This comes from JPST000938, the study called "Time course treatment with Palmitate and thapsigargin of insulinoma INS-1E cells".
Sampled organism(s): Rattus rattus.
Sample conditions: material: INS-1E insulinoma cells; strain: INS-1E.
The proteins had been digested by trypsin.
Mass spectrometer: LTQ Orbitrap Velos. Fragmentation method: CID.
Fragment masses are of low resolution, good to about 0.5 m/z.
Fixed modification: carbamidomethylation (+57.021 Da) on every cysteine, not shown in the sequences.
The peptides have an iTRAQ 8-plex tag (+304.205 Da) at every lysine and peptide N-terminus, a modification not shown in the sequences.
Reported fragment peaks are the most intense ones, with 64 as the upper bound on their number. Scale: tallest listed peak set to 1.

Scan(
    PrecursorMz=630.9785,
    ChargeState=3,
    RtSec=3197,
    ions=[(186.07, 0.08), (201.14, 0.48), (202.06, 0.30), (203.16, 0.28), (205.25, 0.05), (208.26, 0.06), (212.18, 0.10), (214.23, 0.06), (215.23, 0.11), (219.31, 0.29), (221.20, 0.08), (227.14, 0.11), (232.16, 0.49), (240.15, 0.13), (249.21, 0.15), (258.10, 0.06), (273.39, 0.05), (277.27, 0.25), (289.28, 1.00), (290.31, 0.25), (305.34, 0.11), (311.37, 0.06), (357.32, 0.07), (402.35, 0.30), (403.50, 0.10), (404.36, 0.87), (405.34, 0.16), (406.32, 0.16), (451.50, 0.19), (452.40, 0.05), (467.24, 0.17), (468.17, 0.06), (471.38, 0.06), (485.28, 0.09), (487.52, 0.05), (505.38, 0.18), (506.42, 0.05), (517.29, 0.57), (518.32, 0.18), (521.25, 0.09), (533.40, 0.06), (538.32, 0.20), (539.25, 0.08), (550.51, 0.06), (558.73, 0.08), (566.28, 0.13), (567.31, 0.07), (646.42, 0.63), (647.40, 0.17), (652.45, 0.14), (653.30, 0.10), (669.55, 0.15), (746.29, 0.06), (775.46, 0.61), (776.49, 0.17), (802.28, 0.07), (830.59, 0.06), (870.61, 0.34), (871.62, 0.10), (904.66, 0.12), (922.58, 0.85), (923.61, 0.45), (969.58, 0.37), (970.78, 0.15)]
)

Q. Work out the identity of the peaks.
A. y2 = 232.16, y3 = 289.28, y4 = 402.35, y5 = 517.29, y6 = 646.42, y7 = 775.46, y8 = 922.58, b1 = 404.36, b2 = 505.38, b3 = 652.45, b4 = 870.61, b5 = 969.58, b10^2 = 802.28, b11^2 = 830.59, y2-H2O = 214.23, y2-NH3 = 215.23, y4 iso1 = 403.50, b1 iso1 = 405.34, b2 iso1 = 506.42, y5 iso1 = 518.32, y6 iso1 = 647.40, y7 iso1 = 776.49, b4 iso1 = 871.62, y8 iso1 = 923.61, b5 iso1 = 970.78

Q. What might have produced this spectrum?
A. {"VTM[Oxidation]W[Dioxidation]VFEEDIGGR": "90%"}

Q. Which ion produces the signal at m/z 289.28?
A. Ion: y3. m/z: 289.28. Corresponds to the last 3 residues (GGR), charge 1+.

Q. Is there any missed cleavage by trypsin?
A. No.

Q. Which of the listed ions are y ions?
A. y2, y3, y4, y5, y6, y7 and y8.